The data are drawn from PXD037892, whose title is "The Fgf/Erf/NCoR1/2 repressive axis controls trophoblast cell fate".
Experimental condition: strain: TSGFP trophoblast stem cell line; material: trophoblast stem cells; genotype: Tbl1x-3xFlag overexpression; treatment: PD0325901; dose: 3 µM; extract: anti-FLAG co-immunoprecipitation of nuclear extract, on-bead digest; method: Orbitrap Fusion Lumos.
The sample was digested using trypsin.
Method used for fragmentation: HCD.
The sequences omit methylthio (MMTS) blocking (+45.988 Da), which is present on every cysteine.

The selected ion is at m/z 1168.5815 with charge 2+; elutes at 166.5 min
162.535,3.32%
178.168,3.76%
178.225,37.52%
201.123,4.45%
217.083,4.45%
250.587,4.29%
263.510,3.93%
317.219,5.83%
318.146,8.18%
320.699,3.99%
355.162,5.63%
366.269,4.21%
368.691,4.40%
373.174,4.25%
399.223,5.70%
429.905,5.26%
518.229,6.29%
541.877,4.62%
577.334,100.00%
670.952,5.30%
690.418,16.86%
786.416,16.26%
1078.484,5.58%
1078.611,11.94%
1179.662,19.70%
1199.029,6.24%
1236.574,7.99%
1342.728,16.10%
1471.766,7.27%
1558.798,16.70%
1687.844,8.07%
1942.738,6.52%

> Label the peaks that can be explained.
317.22  y3 +GIK
577.33  y5 +PY
690.42  y6 +L
1078.61  y10
1179.66  y11 +T
1342.73  y12 +Y
1471.77  y13 +E
1558.80  y14 +S
1687.84  y15 +E
399.22  b4
201.12  a2
217.08  int ES
318.15  int PYG
373.17  int DIGS

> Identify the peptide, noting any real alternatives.
LDIGSYESEYTSSTLLPYGIK
Probability correct: 99%

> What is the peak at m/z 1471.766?
Peak at m/z 1471.766, assigned y13: the last 13 residues (EYTSSTLLPYGIK), charge 1+.